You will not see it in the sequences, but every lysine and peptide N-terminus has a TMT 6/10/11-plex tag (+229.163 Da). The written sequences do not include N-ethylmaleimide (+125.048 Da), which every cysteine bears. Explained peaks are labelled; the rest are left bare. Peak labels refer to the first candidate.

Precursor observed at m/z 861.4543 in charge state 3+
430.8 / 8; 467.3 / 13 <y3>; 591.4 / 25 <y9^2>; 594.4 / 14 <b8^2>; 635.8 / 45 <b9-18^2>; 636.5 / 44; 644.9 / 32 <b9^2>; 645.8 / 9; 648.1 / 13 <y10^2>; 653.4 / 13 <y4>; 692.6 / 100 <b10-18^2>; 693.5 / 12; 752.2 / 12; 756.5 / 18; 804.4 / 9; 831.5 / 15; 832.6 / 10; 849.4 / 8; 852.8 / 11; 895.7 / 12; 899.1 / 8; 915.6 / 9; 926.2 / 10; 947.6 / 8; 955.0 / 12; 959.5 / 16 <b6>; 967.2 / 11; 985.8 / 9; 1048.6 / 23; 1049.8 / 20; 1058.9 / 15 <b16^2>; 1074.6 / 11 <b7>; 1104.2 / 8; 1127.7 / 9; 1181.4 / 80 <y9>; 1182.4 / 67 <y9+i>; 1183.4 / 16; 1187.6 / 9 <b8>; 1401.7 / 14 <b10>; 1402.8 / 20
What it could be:
1) FILQEVDITLPENSTWYER: 99%
Formula: C116[13C]4H181N26[15N]O36
Precursor mass error: +5.6 ppm
Bonds covered: 7 of 18
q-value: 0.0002
Source protein: Glutaredoxin-like protein C5orf63 homolog (Q9CWB7)
Position in protein: 57-75
Organism: Mus musculus

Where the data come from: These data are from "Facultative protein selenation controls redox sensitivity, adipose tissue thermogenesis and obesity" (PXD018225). In terms of species, the sample is from Mus musculus. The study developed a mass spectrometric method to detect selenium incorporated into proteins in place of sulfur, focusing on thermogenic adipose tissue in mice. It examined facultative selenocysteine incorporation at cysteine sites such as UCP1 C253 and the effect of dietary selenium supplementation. The enzyme used for digestion was trypsin. These are CID spectra acquired on LTQ Orbitrap Velos. Low-resolution MS/MS; allow 0.5 m/z on fragment masses.